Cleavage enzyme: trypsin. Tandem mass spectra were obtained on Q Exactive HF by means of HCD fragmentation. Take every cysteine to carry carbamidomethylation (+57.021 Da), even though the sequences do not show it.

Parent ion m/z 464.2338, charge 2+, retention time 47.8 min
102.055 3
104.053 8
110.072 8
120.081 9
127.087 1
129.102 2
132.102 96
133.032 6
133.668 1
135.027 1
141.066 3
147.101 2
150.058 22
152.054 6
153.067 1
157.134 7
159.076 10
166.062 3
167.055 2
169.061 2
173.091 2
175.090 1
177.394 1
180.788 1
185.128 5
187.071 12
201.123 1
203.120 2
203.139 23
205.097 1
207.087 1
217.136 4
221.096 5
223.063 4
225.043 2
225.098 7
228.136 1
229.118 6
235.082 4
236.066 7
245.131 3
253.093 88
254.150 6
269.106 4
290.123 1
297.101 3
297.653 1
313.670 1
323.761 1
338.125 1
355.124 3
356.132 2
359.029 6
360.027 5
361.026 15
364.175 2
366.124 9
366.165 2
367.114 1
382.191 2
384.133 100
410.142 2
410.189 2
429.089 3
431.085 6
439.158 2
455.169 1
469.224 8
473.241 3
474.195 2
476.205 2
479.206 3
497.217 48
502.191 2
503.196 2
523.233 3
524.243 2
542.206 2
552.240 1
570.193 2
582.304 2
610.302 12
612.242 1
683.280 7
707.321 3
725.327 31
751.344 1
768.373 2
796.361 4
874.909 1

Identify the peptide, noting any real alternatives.
DHMILDAL 99%

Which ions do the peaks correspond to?
384.133: b3 | 132.102: y1 | 253.093: b2 | 497.217: b4 | 725.327: b6 | 203.139: y2 | 187.071: int DA | 610.302: b5 | 159.076: int DA-CO | 366.124: b3-H2O | 469.224: a4 | 110.072: imm H | 104.053: imm M | 225.098: a2 | 229.118: int LD | 185.128: y2-H2O | 796.361: b7 | 217.136: int MI-CO | 269.106: int HM | 235.082: b2-H2O | 473.241: int MILD | 479.206: b4-H2O | 245.131: int MI | 707.321: b6-H2O | 582.304: a5 | 768.373: a7 | 382.191: int HMI | 201.123: int LD-CO